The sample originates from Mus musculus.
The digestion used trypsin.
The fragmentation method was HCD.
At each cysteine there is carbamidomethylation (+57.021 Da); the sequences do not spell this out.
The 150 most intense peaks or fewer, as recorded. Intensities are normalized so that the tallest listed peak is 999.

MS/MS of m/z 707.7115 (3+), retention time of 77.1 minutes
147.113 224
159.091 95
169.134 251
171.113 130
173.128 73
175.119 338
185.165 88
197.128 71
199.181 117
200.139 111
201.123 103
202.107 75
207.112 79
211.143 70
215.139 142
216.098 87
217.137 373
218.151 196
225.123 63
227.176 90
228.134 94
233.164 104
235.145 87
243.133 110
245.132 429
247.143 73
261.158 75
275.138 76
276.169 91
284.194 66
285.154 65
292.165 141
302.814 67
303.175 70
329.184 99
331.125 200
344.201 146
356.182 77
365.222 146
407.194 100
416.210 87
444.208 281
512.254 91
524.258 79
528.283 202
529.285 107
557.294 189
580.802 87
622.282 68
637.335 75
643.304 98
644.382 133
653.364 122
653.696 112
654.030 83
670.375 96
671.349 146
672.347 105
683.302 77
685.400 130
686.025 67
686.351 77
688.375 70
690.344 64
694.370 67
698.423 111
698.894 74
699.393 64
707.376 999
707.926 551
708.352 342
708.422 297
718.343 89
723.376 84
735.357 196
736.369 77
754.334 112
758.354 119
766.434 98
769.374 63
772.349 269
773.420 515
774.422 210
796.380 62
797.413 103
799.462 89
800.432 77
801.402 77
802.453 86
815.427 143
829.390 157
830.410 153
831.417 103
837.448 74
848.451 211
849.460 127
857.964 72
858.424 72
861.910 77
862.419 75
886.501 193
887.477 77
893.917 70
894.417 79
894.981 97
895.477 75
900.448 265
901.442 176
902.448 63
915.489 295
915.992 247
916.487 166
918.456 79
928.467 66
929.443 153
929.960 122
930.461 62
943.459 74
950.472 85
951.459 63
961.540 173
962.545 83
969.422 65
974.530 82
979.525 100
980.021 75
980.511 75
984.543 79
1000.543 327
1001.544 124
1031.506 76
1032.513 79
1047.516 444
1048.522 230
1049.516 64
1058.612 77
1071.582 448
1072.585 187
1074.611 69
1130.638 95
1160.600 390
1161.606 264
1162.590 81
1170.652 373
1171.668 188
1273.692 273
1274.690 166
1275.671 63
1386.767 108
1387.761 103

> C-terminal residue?
That is lysine (K).

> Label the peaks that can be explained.
147.11 = y1 +K, 218.15 = y2 +A, 365.22 = y3 +F, 528.28 = y4 +Y, 643.30 = y5 +D, 772.35 = y6 +E, 900.45 = y7 +K, 1047.52 = y8 +F, 524.26 = y8++, 1160.60 = y9 +L, 580.80 = y9++, 1273.69 = y10 +I, 637.34 = y10++, 1386.77 = y11 +L, 857.96 = y14++ +TNL, 915.49 = y15++ +D, 979.53 = y16++ +K, 653.36 = y16+++, 292.17 = b2 +YK, 407.19 = b3 +D, 622.28 = b5 +TN, 735.36 = b6 +L, 848.45 = b7 +L, 961.54 = b8 +I, 1074.61 = b9 +L, 200.14 = y2-H2O, 201.12 = y2-NH3, 754.33 = y6-H2O, 275.14 = b2-NH3, 718.34 = b6-NH3, 416.21 = b7-NH3++, 707.38 = a6, 329.18 = internal-TNL, 331.13 = internal-DTN, 444.21 = internal-DTNL, 529.29 = y4 13C, 653.70 = y16+++ 13C, 654.03 = y16+++ 13C2, 849.46 = b7 13C, 915.99 = y15++ 13C, 916.49 = y15++ 13C2, 962.55 = b8 13C, 980.02 = y16++ 13C, 1048.52 = y8 13C, 1049.52 = y8 13C2, 1161.61 = y9 13C, 1274.69 = y10 13C, 1387.76 = y11 13C

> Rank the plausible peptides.
YKDTNLLILFKEDYFAK
How sure: confident, 99%
Not ruled out: n/a